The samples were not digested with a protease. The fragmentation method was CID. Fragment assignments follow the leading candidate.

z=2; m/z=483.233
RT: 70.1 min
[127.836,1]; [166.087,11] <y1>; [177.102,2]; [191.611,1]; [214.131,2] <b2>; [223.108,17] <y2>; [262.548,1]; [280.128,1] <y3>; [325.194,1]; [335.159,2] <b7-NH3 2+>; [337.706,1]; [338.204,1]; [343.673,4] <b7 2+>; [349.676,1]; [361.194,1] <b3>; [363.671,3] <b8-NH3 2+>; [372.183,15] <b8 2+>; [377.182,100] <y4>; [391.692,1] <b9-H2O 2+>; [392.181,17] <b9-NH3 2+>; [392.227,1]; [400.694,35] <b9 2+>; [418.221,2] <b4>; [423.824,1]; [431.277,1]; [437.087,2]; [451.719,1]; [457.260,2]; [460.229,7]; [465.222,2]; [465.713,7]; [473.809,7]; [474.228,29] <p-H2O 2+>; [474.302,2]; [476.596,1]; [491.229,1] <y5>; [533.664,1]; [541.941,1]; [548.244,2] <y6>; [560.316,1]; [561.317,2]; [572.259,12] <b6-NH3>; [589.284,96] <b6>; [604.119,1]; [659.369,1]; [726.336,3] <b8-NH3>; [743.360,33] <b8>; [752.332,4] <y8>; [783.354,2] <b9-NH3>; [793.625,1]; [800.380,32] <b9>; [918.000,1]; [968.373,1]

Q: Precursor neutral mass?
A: 964.451 Da, i.e. (m/z − 1.00728) × 2.

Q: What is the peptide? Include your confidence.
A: GRFGGNPGGF
ID confidence: 99%

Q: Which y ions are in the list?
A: y1, y2, y3, y4, y5, y6 and y8.

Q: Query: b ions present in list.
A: b2, b3, b4, b6, b7, b8 and b9.